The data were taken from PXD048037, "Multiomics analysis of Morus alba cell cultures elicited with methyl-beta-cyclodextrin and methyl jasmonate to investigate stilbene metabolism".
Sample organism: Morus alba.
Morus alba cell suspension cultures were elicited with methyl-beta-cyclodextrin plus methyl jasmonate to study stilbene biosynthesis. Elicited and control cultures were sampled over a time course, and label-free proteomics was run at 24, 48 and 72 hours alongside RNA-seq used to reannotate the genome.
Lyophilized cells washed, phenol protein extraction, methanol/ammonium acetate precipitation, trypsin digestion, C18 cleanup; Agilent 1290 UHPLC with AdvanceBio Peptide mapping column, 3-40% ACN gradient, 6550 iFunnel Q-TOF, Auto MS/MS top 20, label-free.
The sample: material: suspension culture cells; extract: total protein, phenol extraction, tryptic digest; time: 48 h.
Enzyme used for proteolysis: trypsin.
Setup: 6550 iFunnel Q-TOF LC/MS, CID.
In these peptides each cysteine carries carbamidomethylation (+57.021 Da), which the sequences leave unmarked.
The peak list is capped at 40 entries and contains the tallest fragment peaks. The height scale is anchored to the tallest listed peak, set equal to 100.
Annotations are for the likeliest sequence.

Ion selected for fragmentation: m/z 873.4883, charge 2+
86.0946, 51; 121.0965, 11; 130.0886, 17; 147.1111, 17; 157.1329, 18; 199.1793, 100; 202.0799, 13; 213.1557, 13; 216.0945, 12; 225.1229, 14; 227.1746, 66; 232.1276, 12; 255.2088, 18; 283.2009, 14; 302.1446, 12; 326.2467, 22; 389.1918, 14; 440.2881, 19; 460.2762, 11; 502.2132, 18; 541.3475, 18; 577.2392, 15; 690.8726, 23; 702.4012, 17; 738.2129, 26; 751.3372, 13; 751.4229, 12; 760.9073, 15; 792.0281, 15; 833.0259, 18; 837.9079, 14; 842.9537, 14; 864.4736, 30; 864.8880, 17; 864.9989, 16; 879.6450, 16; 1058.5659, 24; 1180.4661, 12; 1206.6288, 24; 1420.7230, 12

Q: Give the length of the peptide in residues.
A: The peptide has 15 residues.

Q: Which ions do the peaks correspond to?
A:
m/z 147.1111: y1
m/z 460.2762: y4
m/z 702.4012: y6
m/z 1058.5659: y9
m/z 1420.7230: y12
m/z 227.1746: b2
m/z 326.2467: b3
m/z 440.2881: b4
m/z 130.0886: y1-NH3
m/z 199.1793: a2
m/z 864.4736: parent-H2O²⁺
m/z 86.0946: imm. L/I

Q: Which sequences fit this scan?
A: {"ILVNTFDQLELEALK": "99%"}

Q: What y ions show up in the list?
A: y1, y4, y6, y9 and y12.